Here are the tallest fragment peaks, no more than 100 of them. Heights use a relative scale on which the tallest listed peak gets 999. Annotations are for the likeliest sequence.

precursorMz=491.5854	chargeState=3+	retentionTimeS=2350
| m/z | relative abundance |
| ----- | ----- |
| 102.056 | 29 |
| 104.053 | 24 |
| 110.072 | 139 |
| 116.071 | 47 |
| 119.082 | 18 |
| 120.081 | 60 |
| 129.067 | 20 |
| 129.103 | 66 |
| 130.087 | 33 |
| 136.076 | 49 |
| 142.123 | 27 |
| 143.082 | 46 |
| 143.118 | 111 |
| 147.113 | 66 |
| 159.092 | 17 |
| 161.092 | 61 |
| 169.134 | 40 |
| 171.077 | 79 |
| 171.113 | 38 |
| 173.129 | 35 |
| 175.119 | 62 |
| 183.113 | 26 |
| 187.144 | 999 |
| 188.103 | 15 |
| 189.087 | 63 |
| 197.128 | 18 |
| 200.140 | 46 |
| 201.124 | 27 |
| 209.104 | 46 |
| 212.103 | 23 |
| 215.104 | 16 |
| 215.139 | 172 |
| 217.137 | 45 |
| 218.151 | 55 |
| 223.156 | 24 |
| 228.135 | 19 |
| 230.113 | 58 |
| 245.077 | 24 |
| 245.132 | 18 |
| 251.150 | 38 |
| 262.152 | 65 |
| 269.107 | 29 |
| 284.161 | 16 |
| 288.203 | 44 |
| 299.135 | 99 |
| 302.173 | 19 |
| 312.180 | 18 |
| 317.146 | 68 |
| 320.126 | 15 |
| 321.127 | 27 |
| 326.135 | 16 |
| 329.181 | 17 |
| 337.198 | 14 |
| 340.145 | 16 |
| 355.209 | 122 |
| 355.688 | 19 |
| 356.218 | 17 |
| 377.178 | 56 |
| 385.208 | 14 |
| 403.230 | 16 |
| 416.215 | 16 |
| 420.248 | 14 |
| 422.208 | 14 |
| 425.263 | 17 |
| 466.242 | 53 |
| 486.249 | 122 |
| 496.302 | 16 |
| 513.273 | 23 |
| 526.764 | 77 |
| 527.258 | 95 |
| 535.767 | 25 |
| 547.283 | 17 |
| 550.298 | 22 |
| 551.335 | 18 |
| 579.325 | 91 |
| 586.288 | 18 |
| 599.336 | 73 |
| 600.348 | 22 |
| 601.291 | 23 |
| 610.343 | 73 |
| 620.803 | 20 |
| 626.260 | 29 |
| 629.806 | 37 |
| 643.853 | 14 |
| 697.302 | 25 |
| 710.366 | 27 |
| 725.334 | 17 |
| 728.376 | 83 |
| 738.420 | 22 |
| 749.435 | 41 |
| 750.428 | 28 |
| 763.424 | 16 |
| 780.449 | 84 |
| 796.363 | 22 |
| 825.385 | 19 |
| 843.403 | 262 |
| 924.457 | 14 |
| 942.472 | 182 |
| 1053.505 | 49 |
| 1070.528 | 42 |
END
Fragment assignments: 102.056 Imm-E, 104.053 Imm-M, 110.072 Imm-H, 129.103 y1-H2O, 130.087 y1-NH3, 147.113 y1, 161.092 int ST-CO, 171.077 int ST-H2O, 187.144 a2, 189.087 int ST, 197.128 b2-H2O, 200.140 y2-H2O, 201.124 y2-NH3, 209.104 int HA, 212.103 int TQ-H2O, 215.104 int VD, 215.139 b2, 217.137 int IM-CO, 218.151 y2, 228.135 int QV, 230.113 int TQ, 245.077 int DE, 245.132 int IM, 269.107 int MH, 284.161 b3-H2O, 299.135 int STQ-H2O, 302.173 b3, 317.146 int STQ, 329.181 int TQV, 337.198 y3-H2O, 340.145 int MHA, 355.209 y3, 355.688 y6-H2O 2+, 356.218 y3 isotope, 385.208 b4-H2O, 416.215 int STQV, 422.208 y7 2+, 486.249 y4, 513.273 b5-H2O, 526.764 y9-H2O 2+, 527.258 y9-NH3 2+, 535.767 y9 2+, 586.288 y10 2+, 599.336 y5, 600.348 y5 isotope, 620.803 y11-H2O 2+, 629.806 y11 2+, 710.366 y6-H2O, 728.376 y6, 825.385 y7-H2O, 843.403 y7, 924.457 y8-H2O, 942.472 y8, 1053.505 y9-NH3, 1070.528 y9
Interpretation: TLSTQVDEIMHAK
Probability correct: 99%
Other candidates: -
Mods: none
Molecular formula: C62H105N17O22S
Mass error: +0.2 ppm
Matched intensity: 71%
Backbone bonds with an ion: 11 of 12
Source protein: Photorhabdus luminescens subsp. laumondii TTO1 complete genome segment 2/17 (plu0371, Q7N9G5)
Observed mass: 1471.734 Da

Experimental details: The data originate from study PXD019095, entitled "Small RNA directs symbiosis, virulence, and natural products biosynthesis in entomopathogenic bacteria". The sample comes from Photorhabdus laumondii. The digestion used trypsin. Spectrometer: Q Exactive.